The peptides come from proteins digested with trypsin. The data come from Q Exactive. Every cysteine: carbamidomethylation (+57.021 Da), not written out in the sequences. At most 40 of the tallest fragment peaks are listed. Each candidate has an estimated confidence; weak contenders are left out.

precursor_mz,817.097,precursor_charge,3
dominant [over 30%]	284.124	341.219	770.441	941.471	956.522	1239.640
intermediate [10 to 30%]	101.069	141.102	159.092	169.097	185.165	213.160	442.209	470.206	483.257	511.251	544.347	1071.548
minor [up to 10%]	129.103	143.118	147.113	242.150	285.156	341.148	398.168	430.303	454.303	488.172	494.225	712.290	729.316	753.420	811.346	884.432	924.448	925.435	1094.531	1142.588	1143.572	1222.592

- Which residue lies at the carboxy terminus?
  It is lysine (K).

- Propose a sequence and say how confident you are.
  VLQISDNNGVAVPADWPENGLIK (prob. 99%)

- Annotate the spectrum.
  129.103: y1-H2O
141.102: internal PA-CO
147.113: y1
159.092: Imm-W
169.097: internal PA
185.165: a2
213.160: b2
242.150: internal LQ
284.124: internal PAD
285.156: internal NGL
341.148: internal PEN
341.219: b3
398.168: internal PENG
430.303: y4
454.303: b4
470.206: internal PADW
511.251: internal PENGL
544.347: y5
753.420: y7-NH3
770.441: y7
924.448: b9-NH3
941.471: b9
956.522: y8
1071.548: y9
1142.588: y10
1239.640: y11